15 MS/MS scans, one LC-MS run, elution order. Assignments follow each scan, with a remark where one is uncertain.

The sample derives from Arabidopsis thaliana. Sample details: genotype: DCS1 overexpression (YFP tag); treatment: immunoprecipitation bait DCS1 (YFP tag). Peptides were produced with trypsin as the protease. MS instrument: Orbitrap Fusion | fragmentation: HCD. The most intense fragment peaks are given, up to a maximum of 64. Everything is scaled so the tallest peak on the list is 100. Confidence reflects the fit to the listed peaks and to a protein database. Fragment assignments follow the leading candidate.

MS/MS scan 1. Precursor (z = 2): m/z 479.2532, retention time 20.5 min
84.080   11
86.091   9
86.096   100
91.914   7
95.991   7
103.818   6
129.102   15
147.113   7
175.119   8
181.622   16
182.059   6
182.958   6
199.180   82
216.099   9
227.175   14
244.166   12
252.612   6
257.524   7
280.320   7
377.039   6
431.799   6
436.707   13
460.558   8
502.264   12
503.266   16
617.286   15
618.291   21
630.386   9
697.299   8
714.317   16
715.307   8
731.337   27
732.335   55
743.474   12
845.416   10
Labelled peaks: none made
Proposed sequence: no confident match

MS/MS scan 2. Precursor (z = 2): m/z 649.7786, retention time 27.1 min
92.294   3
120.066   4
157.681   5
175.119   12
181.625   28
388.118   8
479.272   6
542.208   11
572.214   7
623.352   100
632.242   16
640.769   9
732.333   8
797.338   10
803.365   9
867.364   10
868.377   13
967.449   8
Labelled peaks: none made
Proposed sequence: unassigned

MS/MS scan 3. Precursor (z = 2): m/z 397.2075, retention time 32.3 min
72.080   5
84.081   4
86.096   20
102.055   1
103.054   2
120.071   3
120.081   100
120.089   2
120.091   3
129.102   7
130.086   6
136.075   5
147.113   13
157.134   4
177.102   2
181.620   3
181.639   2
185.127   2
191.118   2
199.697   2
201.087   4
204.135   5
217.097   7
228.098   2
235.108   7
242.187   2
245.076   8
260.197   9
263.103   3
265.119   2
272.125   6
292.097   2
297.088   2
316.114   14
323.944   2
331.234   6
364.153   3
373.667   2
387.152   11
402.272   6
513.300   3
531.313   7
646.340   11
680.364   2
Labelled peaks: 147.113 y1 +K; 260.197 y2 +L; 331.234 y3 +A; 402.272 y4 +A; 531.313 y5 +E; 646.340 y6 +D; 263.103 b2 +FD; 129.102 y1-H2O; 130.086 y1-NH3; 242.187 y2-H2O; 513.300 y5-H2O; 235.108 a2; 364.153 a3; 157.134 AL-CO internal; 185.127 AL internal; 201.087 EA internal; 245.076 DE internal; 272.125 EAA internal; 316.114 DEA internal; 387.152 DEAA internal; 84.081 K-NH3 immonium; 86.096 L/I immonium; 102.055 E immonium; 120.081 F immonium
Proposed sequence: FDEAALK 95%
Mods: none; Elemental formula: C36H56N8O12; Calculated monoisotopic mass: 792.4018 Da

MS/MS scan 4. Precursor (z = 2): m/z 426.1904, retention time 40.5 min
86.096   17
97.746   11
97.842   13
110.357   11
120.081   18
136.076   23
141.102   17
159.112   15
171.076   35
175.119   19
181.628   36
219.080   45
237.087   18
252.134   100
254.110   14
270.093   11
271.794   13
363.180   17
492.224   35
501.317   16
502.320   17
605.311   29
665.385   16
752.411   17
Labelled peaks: 175.119 y1 +R; 363.180 y3 +GM; 492.224 y4 +E; 605.311 y5 +I; 219.080 a2; 86.096 L/I immonium
Proposed sequence: DMIEGMR 85%; another sequence or form 15%
Mods: none; Elemental formula: C33H58N10O12S2; Calculated monoisotopic mass: 850.3677 Da

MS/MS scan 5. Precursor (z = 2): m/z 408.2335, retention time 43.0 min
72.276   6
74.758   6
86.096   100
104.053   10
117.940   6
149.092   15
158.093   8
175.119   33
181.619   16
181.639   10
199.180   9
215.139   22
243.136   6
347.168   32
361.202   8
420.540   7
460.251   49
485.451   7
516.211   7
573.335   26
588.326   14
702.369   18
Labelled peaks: none made
Proposed sequence: none found

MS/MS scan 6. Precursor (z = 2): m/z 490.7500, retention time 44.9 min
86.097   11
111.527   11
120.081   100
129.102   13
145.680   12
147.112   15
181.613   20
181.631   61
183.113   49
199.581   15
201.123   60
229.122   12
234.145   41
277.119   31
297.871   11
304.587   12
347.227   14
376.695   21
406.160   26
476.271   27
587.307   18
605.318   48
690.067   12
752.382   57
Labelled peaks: 147.112 y1 +K; 234.145 y2 +S; 347.227 y3 +I; 476.271 y4 +E; 605.318 y5 +E; 752.382 y6 +F; 376.695 y6++; 229.122 b2 +EV; 129.102 y1-H2O; 587.307 y5-H2O; 201.123 a2; 277.119 FE internal; 406.160 FEE internal; 86.097 L/I immonium; 120.081 F immonium
Proposed sequence: EVFEEISK 98%
Mods: none; Elemental formula: C44H69N9O16; Calculated monoisotopic mass: 979.4862 Da

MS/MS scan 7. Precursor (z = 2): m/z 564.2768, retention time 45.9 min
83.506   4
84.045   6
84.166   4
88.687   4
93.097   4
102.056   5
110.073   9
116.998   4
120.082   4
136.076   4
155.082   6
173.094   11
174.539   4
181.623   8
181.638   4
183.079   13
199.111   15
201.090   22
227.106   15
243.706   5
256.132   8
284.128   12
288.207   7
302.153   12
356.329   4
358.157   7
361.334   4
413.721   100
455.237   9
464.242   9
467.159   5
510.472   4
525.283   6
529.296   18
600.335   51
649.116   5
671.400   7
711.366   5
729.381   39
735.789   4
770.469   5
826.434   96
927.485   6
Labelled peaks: none made
Proposed sequence: none found

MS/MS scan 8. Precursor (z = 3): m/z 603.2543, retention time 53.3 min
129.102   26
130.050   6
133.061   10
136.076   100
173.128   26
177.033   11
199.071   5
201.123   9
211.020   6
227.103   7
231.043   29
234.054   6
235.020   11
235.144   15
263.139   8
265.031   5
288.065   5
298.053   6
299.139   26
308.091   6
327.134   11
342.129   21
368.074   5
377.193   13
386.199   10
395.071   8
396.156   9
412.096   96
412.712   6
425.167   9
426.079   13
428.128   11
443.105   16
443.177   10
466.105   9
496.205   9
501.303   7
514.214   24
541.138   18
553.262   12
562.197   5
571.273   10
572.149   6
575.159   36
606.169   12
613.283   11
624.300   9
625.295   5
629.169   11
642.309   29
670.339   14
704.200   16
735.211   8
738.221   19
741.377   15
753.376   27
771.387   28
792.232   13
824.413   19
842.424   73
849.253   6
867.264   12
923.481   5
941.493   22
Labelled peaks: none made
Proposed sequence: unknown

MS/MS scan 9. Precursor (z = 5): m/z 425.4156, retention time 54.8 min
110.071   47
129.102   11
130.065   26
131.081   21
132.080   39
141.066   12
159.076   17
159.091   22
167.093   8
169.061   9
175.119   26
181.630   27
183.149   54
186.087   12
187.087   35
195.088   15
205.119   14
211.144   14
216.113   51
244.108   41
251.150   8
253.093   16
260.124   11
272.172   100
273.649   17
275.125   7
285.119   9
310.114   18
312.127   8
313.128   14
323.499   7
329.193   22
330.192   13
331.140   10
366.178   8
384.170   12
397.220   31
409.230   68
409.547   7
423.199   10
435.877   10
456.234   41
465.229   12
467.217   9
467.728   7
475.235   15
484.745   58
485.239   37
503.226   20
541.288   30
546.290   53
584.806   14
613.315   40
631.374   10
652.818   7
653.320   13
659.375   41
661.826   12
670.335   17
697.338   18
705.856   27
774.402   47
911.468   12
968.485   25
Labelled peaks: none made
Proposed sequence: no confident match

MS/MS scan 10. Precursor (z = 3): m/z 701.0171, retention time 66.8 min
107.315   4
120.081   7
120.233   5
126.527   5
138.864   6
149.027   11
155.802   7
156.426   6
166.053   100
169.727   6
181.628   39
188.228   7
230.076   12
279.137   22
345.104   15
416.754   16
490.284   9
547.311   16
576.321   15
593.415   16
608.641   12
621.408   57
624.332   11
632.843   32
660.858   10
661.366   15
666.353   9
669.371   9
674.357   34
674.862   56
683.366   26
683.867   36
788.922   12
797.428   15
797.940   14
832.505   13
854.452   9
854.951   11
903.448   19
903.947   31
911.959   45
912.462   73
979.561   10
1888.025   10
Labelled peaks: none made
Proposed sequence: no reliable match

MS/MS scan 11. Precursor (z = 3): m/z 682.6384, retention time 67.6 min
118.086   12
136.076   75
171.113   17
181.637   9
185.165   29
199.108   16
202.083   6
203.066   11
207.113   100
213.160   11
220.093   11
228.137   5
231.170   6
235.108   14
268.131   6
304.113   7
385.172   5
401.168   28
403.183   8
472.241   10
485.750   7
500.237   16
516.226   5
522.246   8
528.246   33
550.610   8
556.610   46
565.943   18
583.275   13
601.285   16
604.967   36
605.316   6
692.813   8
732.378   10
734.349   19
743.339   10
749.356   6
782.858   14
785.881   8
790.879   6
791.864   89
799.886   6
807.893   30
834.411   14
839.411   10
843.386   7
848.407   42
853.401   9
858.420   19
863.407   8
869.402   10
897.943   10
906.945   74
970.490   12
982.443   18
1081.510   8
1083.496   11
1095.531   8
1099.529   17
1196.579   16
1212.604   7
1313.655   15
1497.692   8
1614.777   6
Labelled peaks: none made
Proposed sequence: unassigned

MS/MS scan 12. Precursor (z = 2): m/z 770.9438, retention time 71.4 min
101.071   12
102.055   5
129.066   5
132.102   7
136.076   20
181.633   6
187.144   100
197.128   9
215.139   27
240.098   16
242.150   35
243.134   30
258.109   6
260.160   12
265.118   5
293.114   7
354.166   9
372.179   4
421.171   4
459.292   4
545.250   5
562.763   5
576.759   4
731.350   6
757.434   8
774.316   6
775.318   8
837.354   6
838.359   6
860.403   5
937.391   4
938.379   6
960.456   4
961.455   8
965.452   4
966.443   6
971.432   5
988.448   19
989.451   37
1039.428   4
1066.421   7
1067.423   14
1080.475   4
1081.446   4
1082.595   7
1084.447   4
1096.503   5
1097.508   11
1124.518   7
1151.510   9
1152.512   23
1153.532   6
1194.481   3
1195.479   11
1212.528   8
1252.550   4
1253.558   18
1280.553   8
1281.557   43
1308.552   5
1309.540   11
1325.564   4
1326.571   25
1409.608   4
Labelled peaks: none made
Proposed sequence: no reliable match

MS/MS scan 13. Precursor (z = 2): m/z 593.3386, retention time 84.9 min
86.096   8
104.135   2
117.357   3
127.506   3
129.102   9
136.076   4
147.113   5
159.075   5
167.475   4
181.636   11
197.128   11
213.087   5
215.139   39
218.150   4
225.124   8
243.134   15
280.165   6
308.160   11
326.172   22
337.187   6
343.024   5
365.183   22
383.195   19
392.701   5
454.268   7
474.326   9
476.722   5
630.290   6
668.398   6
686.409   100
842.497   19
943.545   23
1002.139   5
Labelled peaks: 147.113 y1 +K; 474.326 y4 +LTL; 686.409 y6 +PD; 842.497 y8 +GV; 943.545 y9 +T; 243.134 b2 +EL; 129.102 y1-H2O; 668.398 y6-H2O; 225.124 b2-H2O; 326.172 b3-H2O; 383.195 b4-H2O; 215.139 a2; 159.075 TG internal; 197.128 VP internal; 213.087 PD internal; 86.096 L/I immonium
Proposed sequence: ELTGVPDLTLK 95%
Mods: none; Elemental formula: C53H92N12O18; Calculated monoisotopic mass: 1184.6653 Da

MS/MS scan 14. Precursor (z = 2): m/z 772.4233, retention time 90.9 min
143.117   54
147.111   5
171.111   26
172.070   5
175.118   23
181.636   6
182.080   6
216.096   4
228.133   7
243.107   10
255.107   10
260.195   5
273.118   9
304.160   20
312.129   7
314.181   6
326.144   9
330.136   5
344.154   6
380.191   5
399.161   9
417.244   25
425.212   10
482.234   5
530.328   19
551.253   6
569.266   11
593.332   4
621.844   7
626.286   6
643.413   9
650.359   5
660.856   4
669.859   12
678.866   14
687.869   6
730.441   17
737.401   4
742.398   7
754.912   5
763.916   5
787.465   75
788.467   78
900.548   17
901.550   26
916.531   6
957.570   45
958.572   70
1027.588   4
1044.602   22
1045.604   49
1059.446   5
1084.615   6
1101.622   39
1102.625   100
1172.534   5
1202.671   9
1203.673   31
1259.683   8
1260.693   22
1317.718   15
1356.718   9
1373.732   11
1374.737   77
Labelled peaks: none made
Proposed sequence: unidentified

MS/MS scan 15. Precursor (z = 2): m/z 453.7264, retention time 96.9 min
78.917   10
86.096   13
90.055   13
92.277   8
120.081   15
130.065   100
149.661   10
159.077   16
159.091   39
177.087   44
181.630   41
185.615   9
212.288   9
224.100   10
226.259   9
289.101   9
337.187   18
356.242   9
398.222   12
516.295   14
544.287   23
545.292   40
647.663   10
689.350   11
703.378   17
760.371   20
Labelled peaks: none made
Proposed sequence: no peptide assigned